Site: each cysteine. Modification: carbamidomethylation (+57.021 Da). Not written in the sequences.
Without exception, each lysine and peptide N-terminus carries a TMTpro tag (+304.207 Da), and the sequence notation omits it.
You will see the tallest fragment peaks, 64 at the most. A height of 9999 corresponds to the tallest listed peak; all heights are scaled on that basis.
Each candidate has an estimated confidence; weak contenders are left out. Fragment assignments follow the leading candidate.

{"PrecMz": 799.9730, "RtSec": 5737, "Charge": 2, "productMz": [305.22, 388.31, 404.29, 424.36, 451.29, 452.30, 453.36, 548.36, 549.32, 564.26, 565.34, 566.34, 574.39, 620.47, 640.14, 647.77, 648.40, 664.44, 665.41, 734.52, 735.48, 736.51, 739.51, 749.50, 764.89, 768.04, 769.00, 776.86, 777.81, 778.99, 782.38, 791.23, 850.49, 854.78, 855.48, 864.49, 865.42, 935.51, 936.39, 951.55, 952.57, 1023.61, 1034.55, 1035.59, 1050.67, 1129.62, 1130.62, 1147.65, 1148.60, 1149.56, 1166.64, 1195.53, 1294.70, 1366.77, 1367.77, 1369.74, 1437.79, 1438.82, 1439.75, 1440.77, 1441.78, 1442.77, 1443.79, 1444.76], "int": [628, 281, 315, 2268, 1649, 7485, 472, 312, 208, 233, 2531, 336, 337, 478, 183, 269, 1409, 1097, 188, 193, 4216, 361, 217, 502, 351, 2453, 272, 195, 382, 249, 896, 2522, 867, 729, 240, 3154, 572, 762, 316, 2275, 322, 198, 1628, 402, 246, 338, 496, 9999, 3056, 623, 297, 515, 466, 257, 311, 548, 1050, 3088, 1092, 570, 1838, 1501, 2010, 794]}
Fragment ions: 451.29 -> y(1)+, 565.34 -> y(2)+, 664.44 -> y(3)+, 735.48 -> y(4)+, 850.49 -> y(5)+, 951.55 -> y(6)+, 1050.67 -> y(7)+, 1147.65 -> y(8)+, 574.39 -> y(8)++, 452.30 -> b(1)+, 549.32 -> b(2)+, 648.40 -> b(3)+, 749.50 -> b(4)+, 864.49 -> b(5)+, 935.51 -> b(6)+, 1034.55 -> b(7)+, 548.36 -> y(2)-NH3+, 1129.62 -> y(8)-H2O+, 424.36 -> a(1)+, 620.47 -> a(3)+, 791.23 -> prec-H2O++, 453.36 -> b(1)+ M+1, 566.34 -> y(2)+ M+1, 665.41 -> y(3)+ M+1, 736.51 -> y(4)+ M+1, 865.42 -> b(5)+ M+1, 936.39 -> b(6)+ M+1, 952.57 -> y(6)+ M+1, 1035.59 -> b(7)+ M+1
Peptide candidates:
1) FPVTDAVNK: confident, 99%
Modified residues: only the fixed ones | Theoretical neutral mass: 1597.9325 Da | Precursor error: -0.7 ppm | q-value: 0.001 | Protein match: Plectin (PLEC, Q15149) | Species: Homo sapiens | Neutral mass: 1597.931 Da | Order taken from the database: none

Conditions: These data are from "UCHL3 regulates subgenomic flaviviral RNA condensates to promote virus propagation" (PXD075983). The origin of the sample is Homo sapiens. Experimental condition: strain: HEK293; material: streptavidin pulldown of cell lysate; extract: biotinylated proteins (BASU proximity labelling, streptavidin enrichment); mixed conditions: ZIKV sfRNA-BoxB or control RNA motif, Zika virus or mock infection. The sample was digested using trypsin. MS instrument: Q Exactive HF | fragmentation: CID. Fragments were measured at unit resolution, so match them within 0.5 m/z.